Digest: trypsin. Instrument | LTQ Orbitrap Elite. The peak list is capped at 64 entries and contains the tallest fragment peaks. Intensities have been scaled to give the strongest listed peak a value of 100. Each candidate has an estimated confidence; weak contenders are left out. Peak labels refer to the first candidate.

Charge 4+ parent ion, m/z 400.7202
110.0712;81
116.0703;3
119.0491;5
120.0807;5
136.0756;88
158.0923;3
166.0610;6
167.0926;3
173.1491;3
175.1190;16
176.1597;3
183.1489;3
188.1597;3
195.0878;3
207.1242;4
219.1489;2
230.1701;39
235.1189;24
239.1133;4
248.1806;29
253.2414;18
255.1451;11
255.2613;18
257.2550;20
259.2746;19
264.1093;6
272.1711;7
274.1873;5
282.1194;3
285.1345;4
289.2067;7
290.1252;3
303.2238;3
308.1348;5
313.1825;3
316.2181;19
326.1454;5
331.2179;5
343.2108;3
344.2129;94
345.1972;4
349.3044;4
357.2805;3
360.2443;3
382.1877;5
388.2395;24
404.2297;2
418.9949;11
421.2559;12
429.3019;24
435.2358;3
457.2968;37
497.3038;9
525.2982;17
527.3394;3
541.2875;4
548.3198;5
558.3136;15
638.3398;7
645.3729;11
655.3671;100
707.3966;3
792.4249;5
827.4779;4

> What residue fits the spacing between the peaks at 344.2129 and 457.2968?
With a residue mass of 113.0841, leucine or isoleucine (L/I) matches the gap of 113.0839.

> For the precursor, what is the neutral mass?
1598.852 Da, calculated as (m/z − 1.00728) × 4.

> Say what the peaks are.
[(655.37, "y5"), (344.21, "b1"), (136.08, "imm Y"), (110.07, "imm H"), (230.17, "whole tag"), (457.30, "b2"), (235.12, "internal-HP"), (429.30, "a2"), (316.22, "a1"), (175.12, "y1"), (558.31, "y4"), (421.26, "y3"), (638.34, "y5-NH3"), (792.42, "y6"), (382.19, "internal-PHF"), (120.08, "imm F"), (308.13, "internal-STH-H2O"), (326.15, "internal-STH"), (274.19, "y2"), (239.11, "internal-TH"), (285.13, "internal-HF"), (541.29, "y4-NH3"), (207.12, "internal-HP-CO"), (158.09, "y1-NH3"), (707.40, "b4"), (404.23, "y3-NH3")]

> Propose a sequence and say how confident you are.
[+229.1629]-NLYSTHPHFVR, probability 99%

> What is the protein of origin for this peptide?
Myosin heavy chain 6/7 (MGAL_10B042719, A0A8B6H7X6), residues 2252 to 2262 (shared; other genes: 2).